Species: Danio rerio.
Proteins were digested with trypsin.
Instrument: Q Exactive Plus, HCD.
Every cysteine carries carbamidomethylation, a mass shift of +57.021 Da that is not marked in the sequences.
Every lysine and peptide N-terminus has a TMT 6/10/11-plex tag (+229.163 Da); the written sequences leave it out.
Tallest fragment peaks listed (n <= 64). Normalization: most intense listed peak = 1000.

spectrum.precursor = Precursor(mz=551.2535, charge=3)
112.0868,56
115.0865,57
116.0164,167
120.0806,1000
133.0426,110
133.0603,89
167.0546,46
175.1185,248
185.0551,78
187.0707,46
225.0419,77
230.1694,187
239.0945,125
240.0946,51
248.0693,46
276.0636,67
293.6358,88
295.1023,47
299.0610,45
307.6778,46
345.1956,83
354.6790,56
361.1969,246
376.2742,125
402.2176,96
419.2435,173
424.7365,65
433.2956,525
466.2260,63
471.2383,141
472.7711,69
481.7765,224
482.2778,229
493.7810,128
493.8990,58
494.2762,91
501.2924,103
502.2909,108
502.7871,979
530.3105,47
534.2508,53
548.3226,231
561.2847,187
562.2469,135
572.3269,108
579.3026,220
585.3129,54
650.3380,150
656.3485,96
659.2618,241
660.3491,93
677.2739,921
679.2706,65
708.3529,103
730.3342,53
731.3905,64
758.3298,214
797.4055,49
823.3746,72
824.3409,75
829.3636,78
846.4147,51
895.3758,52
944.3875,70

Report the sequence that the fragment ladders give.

Neutral mass 1650.739 Da (precursor m/z 551.2535, 3+).

With water plus a proton (19.018) as the starting point, the y ladder from the C-terminus reads:
y1 376.2742: +357.2564 = K(+229.16)
y2 433.2956: +57.0214 = G
y3 548.3226: +115.0270 = D
y4 708.3529: +160.0303 = C(+57.02)
y5 823.3746: +115.0217 = D
From the final y ion to the full peptide (MH+): 828.37 = an unassigned stretch

b ions in order from the N-terminus, measured from a proton (1.007):
b ion 659.2618: +658.2545 = an unassigned stretch
b ion 758.3298: +99.0680 = V
b ion 829.3636: +71.0338 = A
b ion 944.3875: +115.0239 = D

Combined: [gap 658.2545]VADCDGK. These steps give only the mass of each gap.

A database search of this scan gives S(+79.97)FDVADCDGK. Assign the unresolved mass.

Gap 658.2545 -> (+229.16)-S(+79.97)FD (658.257)
Whole peptide: calculated 1650.737 Da, measured 1650.739.

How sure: 99%
Ion assignments:
376.2742: y1
433.2956: y2
548.3226: y3
708.3529: y4
354.6790: y4++
823.3746: y5
659.2618: b3
758.3298: b4
829.3636: b5
944.3875: b6
530.3105: y3-H2O
561.2847: b3-H3PO4
660.3491: b4-H3PO4
731.3905: b5-H3PO4
846.4147: b6-H3PO4
730.3342: a4
120.0806: immonium F
133.0426: immonium C(cam)
230.1694: cleaved tag